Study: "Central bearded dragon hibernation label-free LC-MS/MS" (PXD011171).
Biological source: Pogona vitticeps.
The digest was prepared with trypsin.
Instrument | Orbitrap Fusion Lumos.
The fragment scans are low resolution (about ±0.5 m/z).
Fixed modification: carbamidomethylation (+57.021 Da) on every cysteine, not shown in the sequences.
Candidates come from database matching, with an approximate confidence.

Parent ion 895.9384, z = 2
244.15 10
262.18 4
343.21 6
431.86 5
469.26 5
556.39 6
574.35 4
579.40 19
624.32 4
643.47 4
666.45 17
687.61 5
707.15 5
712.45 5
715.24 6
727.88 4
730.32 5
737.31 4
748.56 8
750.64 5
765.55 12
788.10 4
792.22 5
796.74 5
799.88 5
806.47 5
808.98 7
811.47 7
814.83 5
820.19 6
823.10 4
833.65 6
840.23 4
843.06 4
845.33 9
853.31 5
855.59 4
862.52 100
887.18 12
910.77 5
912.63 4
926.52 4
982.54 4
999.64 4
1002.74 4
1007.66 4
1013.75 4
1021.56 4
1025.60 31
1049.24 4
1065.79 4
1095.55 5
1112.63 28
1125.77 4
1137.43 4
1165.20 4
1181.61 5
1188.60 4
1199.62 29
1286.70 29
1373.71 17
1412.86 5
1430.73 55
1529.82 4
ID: SSSVGSSSSYPVSPAHVR - 0.99
Calculated monoisotopic mass: 1789.8595 Da
Bonds covered: 10 of 17
Protein: Plectin isoform X1 (PLEC, A0A6J0ULI9)
Species: Pogona vitticeps
Neutral mass: 1789.862 Da
Order taken from the database: P11-V12, P14-R18
Fragment ions: 579.40 -> y5, 666.45 -> y6, 862.52 -> y8, 1025.60 -> y9, 1112.63 -> y10, 1199.62 -> y11, 1286.70 -> y12, 1373.71 -> y13, 1430.73 -> y14, 1529.82 -> y15, 262.18 -> b3, 1007.66 -> y9-H2O, 1095.55 -> y10-NH3, 1181.61 -> y11-H2O, 244.15 -> b3-H2O, 343.21 -> b4-H2O, 574.35 -> b7-H2O, 765.55 -> y7 or y15++, 887.18 -> parent-H2O++